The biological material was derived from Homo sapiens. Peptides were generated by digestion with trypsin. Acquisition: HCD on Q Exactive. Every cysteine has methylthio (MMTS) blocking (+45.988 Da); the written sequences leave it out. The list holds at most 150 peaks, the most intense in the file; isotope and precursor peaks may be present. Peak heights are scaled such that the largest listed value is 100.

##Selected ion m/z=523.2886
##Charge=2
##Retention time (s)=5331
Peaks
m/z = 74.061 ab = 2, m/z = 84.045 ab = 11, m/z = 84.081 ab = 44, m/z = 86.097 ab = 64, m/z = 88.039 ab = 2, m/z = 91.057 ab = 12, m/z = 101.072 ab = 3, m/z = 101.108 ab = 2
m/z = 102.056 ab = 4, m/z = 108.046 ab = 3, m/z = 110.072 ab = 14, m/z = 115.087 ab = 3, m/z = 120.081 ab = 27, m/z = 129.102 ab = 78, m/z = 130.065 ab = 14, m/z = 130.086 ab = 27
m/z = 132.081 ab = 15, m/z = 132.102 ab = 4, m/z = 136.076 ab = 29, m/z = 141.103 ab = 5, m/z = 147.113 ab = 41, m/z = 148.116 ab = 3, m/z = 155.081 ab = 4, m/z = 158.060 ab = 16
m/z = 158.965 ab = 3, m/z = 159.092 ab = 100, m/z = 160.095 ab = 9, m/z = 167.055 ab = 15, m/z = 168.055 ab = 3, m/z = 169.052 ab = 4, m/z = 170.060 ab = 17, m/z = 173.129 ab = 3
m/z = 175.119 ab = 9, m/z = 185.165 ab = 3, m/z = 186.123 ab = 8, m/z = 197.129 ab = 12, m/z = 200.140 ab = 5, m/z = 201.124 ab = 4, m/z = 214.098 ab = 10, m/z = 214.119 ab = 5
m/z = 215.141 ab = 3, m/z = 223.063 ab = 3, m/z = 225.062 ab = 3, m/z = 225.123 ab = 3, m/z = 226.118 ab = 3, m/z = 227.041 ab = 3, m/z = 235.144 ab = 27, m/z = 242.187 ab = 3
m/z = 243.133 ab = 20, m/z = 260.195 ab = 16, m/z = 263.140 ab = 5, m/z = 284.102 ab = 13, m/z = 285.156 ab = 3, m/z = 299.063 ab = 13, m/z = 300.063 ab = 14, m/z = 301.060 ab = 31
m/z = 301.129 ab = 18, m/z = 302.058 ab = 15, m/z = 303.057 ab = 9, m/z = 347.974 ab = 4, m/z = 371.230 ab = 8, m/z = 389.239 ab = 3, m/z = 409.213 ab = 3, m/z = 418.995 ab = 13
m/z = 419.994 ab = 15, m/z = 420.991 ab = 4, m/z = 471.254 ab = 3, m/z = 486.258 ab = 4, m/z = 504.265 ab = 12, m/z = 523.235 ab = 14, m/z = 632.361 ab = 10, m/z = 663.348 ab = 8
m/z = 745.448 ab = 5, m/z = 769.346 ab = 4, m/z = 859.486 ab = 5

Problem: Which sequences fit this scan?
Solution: WNIKDELK
Match probability: 0.99

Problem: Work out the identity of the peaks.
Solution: 84.045 -> E-H2O immonium; 84.081 -> K-NH3 immonium; 86.097 -> L/I immonium; 88.039 -> D immonium; 101.108 -> K immonium; 102.056 -> E immonium; 129.102 -> y1-H2O; 130.086 -> y1-NH3; 147.113 -> y1; 148.116 -> y1 iso1; 159.092 -> W immonium; 160.095 -> W immonium iso1; 242.187 -> y2-H2O; 260.195 -> y2; 284.102 -> b2-NH3; 301.129 -> b2; 371.230 -> y3-H2O; 389.239 -> y3; 471.254 -> internal-NIKD; 486.258 -> y4-H2O; 504.265 -> y4; 632.361 -> y5; 745.448 -> y6; 769.346 -> b6-NH3; 859.486 -> y7

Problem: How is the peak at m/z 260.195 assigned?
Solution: The peak at m/z 260.195 is the ion y2, which here means the last 2 residues (LK), charge 1+.